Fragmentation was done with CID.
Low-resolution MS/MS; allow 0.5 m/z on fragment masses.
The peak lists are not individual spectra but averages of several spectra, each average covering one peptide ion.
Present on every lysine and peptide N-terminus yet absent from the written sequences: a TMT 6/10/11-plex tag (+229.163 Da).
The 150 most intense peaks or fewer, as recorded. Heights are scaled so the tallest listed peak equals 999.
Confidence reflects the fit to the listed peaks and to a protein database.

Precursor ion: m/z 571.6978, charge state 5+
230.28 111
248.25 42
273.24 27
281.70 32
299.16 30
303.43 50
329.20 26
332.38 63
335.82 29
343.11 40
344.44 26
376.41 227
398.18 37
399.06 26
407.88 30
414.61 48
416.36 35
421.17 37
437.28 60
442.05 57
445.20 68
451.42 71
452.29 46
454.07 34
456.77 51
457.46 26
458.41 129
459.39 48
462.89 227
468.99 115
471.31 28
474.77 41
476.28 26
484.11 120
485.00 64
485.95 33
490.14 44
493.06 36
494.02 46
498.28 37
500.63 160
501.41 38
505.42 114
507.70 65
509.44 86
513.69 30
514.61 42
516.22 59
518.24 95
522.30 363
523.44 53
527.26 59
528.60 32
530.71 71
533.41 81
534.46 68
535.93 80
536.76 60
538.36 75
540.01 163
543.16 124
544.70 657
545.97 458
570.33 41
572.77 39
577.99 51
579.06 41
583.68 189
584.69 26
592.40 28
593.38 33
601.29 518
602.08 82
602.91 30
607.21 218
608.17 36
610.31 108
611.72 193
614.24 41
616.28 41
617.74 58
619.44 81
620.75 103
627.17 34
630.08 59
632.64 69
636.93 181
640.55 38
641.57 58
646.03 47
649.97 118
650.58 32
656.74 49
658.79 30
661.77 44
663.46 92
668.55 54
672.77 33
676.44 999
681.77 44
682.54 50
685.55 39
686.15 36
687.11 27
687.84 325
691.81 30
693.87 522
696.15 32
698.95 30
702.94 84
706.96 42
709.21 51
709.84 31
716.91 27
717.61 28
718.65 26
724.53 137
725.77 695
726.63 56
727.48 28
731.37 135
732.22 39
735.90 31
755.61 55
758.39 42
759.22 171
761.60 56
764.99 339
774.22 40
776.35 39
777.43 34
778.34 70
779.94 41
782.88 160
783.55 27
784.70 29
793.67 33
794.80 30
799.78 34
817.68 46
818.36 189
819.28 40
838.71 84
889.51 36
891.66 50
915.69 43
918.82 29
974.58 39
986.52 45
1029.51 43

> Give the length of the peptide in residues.
The peptide has 20 residues.

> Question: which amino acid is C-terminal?
Lysine, written K.

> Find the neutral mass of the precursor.
With 1.00728 as the proton mass, (m/z − 1.00728) × 5 = 2853.453 Da.

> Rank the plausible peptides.
#1 YHHEVDPDEVNALAQLMTWK, almost certain

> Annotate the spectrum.
- y1 +K, 376.41
- y3 +TW, 663.46
- y6++ +QLM, 518.24
- y8++ +LA, 610.31
- y10++ +NA, 702.94
- b8++, 611.72
- b9++ +E, 676.44
- b10++ +V, 725.77
- b11++ +N, 782.88
- b11+++, 522.30
- b12++ +A, 818.36
- b12+++, 545.97
- b16+++, 687.84

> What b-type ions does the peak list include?
b8, b9, b10, b11, b12 and b16.

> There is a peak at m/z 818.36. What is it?
Peak at m/z 818.36, assigned b12++: the first 12 residues (YHHEVDPDEVNA), charge 2+.

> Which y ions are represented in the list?
y1, y3, y6, y8 and y10.

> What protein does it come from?
Glutamate dehydrogenase (GDH1, Q43260), residues 71 to 90.